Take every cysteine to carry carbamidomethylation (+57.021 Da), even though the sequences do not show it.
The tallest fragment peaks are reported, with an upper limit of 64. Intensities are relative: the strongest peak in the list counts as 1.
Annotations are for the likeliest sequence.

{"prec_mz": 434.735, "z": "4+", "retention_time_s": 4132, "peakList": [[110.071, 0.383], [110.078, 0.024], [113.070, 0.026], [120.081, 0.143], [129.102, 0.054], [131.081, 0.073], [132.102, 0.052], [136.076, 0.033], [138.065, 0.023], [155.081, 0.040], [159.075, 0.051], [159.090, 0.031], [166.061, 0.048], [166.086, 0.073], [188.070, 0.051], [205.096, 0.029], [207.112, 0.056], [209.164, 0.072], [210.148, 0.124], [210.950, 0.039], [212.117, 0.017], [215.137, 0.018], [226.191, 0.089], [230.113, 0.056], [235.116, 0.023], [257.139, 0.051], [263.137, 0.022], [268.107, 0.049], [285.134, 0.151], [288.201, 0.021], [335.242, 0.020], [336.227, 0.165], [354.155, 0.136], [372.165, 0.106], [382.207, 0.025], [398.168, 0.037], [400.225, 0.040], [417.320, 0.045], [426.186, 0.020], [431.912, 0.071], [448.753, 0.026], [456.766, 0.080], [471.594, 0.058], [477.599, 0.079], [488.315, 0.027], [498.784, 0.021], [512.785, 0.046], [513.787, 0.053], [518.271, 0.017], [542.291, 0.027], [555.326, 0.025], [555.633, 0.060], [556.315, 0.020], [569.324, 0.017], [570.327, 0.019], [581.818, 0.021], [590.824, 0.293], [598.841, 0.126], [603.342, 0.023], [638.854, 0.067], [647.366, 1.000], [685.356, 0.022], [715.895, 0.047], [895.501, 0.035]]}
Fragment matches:
132.102: y1 +L
288.201: y2 +R
456.766: y7++
513.787: y8++ +N
570.327: y9++ +L
598.841: y10++ +G
647.366: y11++ +P
431.912: y11+++
715.895: y12++ +H
477.599: y12+++
555.633: y14+++ +SF
159.075: b2 +AS
556.315: y4-NH3
685.356: y5-NH3
895.501: y7-NH3
638.854: y11-NH3++
131.081: a2
155.081: int. PG
235.116: int. HP
257.139: int. FH-CO
285.134: int. FH
354.155: int. SFH-H2O
372.165: int. SFH
382.207: int. PGLN
110.071: immonium H
120.081: immonium F
Candidates:
1. ASFHPGLNPLERERL | very strong, 99%
Mods: none
Monoisotopic mass: 1734.9166 Da
Share of listed intensity explained: 61%
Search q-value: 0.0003
Observed mass: 1734.911 Da

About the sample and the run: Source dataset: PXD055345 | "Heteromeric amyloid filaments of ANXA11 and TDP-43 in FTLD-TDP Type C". The sample under study is from Homo sapiens. Conditions of this sample: material: prefrontal cortex, sarkosyl-insoluble filament extract; clinical group: FTLD-TDP type C; extract: sarkosyl-insoluble, chymotrypsin digest; fraction: 1. Protein digestion was performed with chymotrypsin. Setup: Q Exactive Plus, HCD.